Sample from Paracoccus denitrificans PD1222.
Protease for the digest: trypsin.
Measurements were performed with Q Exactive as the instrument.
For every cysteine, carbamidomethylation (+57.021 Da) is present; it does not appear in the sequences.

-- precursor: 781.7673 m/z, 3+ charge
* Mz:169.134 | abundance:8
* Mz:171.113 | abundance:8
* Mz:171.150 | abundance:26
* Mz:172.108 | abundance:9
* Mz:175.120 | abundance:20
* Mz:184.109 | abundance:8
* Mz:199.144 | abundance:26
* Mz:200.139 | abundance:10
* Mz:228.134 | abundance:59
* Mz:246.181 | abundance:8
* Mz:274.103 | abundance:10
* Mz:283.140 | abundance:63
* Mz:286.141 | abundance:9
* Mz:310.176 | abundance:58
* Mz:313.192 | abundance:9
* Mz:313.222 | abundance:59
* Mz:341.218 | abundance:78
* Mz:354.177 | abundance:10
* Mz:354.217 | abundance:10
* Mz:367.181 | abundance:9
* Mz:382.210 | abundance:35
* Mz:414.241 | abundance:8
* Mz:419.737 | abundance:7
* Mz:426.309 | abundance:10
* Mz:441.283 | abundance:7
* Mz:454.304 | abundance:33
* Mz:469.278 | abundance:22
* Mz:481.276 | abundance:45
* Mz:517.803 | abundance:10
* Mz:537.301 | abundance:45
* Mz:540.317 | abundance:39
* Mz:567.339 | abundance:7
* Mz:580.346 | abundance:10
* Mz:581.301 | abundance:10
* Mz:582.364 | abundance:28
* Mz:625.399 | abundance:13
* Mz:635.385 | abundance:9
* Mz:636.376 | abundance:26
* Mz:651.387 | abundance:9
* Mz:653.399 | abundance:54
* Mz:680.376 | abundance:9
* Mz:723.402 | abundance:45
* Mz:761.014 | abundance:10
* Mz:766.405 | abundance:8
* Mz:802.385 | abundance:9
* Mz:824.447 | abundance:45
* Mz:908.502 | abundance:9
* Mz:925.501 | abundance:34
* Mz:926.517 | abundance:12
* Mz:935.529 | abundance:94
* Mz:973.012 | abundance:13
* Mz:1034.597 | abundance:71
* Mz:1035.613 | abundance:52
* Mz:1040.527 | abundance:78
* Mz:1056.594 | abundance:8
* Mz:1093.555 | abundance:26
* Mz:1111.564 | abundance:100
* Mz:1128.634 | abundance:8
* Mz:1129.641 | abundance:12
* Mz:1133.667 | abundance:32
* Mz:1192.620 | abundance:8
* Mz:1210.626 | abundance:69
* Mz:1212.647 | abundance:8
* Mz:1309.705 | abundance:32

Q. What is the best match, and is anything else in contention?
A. {"IGGLIGAAPGQVVVADTTSVNIYK": "firm"}

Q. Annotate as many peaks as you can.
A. 171.113 [b2], 171.150 [int(VV-CO)], 199.144 [int(VV)], 200.139 [a3], 228.134 [b3], 283.140 [int(PGQ)], 286.141 [int(VAD)], 310.176 [y2], 313.222 [a4], 341.218 [b4], 354.177 [int(APGQ)], 382.210 [int(PGQV)], 426.309 [a5], 454.304 [b5], 481.276 [int(PGQVV)], 537.301 [y4], 580.346 [int(PGQVVV)], 582.364 [b7], 625.399 [a8], 635.385 [b8-H2O], 636.376 [y5], 653.399 [b8], 723.402 [y6], 824.447 [y7], 925.501 [y8], 935.529 [b11], 1034.597 [b12], 1040.527 [y9], 1093.555 [y10-H2O], 1111.564 [y10], 1133.667 [b13], 1192.620 [y11-H2O], 1210.626 [y11], 1309.705 [y12]

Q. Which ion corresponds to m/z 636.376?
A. The peak at m/z 636.376 is y5: the last 5 residues (VNIYK), charge 1+.

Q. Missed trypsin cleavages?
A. No, none.